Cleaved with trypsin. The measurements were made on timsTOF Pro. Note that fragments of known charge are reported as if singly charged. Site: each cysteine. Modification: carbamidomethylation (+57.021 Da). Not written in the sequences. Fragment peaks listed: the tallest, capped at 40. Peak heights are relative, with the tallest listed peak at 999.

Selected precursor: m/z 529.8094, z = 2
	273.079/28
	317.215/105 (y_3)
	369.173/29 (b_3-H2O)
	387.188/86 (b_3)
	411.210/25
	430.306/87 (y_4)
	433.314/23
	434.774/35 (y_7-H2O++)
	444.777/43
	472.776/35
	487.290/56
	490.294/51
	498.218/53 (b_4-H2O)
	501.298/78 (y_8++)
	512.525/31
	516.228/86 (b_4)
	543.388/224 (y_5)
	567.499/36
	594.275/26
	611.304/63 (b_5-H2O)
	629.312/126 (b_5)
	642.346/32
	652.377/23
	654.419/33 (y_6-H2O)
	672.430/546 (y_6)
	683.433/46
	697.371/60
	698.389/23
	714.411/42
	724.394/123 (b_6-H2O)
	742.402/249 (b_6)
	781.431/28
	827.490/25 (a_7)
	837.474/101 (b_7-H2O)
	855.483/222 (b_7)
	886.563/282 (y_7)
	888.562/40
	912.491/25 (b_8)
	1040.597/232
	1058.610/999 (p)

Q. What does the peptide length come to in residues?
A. Residues: 9.

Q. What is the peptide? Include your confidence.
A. {"GDK(hib)ELLIGK": "good, 85%"}

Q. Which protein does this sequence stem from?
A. Fibrinogen alpha chain (Fga, E9PV24), residues 385 to 393 (other genes whose proteins hold it: 1).

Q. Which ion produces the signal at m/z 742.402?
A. The peak at m/z 742.402 is b_6: the first 6 residues (GDKELL), charge 1+.

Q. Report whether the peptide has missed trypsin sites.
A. It has none.

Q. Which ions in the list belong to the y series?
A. y3, y4, y5, y6, y7 and y8.